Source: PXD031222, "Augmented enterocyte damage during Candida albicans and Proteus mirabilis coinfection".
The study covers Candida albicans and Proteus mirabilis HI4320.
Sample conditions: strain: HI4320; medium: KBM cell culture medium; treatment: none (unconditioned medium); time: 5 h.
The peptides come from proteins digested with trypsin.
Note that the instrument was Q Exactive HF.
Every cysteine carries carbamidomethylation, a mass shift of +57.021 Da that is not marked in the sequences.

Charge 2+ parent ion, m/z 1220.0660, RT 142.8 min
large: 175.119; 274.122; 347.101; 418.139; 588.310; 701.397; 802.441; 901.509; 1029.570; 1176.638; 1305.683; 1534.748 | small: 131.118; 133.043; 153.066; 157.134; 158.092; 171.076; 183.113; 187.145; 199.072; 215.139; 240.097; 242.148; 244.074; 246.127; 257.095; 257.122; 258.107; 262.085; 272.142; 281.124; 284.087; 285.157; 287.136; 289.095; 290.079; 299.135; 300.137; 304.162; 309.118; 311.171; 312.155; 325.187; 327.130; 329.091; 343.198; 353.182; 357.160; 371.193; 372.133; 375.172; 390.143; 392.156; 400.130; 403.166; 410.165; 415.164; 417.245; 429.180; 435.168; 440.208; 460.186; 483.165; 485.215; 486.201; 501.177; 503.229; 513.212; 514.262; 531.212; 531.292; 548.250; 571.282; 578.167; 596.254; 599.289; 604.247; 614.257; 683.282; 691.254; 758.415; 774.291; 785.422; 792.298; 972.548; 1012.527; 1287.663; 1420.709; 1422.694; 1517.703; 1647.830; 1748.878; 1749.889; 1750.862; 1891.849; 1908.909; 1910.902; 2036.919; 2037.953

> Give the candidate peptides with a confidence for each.
LCEGACTLNDEFGAVTIGNIER
Certainty: 0.99

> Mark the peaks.
588.31 (y5); 802.44 (y7); 1029.57 (y10); 175.12 (y1); 1534.75 (y14); 1176.64 (y11); 347.10 (int CEG); 274.12 (b2); 1305.68 (y12); 418.14 (int CEGA); 701.40 (y6); 901.51 (y8); 1420.71 (y13); 133.04 (Imm-C(cam)); 290.08 (int CE); 1749.89 (y16 M+1); 304.16 (y2); 1647.83 (y15); 972.55 (y9); 1748.88 (y16); 417.25 (y3); 1908.91 (y17); 403.17 (b3); 390.14 (int GACT); 246.13 (a2); 262.09 (int CT); 258.11 (int EGA); 460.19 (b4); 289.10 (int GAC); 531.29 (y4); 1287.66 (y12-H2O); 774.29 (b7-H2O); 514.26 (y4-NH3); 375.17 (a3); 215.14 (int TL); 287.14 (y2-NH3); 285.16 (int IGN); 158.09 (y1-NH3); 240.10 (int EGA-H2O); 571.28 (y5-NH3); 785.42 (y7-NH3); 792.30 (b7); 329.09 (int CEG-H2O); 244.07 (int CT-H2O); 187.15 (int TL-CO); 513.21 (b5-H2O); 691.25 (b6)

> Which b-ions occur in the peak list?
b2, b3, b4, b6 and b7.

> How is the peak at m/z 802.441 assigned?
At m/z 802.441 the ion is y7, which denotes the last 7 residues (TIGNIER), charge 1+.